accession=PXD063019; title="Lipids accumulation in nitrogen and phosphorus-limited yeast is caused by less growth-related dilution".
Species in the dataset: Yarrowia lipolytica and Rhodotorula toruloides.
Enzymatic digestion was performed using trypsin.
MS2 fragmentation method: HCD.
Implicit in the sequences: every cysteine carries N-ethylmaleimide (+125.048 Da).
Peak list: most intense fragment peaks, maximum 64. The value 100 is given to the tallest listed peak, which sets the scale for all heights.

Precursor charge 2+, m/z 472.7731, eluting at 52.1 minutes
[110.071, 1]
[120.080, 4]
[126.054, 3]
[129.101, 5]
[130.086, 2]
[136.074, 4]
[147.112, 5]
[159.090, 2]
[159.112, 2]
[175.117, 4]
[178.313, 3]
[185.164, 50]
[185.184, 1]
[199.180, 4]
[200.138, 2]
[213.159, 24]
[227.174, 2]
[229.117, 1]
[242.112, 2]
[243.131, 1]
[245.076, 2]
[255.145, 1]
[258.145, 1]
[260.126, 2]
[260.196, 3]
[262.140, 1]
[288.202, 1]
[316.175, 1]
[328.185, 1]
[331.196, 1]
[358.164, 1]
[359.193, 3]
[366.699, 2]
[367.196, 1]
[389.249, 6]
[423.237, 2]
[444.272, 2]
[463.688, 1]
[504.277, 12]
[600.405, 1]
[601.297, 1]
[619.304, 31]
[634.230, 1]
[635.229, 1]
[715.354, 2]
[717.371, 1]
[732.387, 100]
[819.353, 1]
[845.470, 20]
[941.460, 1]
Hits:
- VLLDDTLR (prob. 0.99)
Share of listed intensity explained: 80%
Bond coverage: 7 of 7
Order taken from the database: none
Annotation:
175.117 y1
288.202 y2
389.249 y3
504.277 y4
619.304 y5
732.387 y6
366.699 y6 2+
845.470 y7
423.237 y7 2+
213.159 b2
601.297 y5-H2O
715.354 y6-NH3
185.164 a2
199.180 internal LL-CO
227.174 internal LL
229.117 internal LD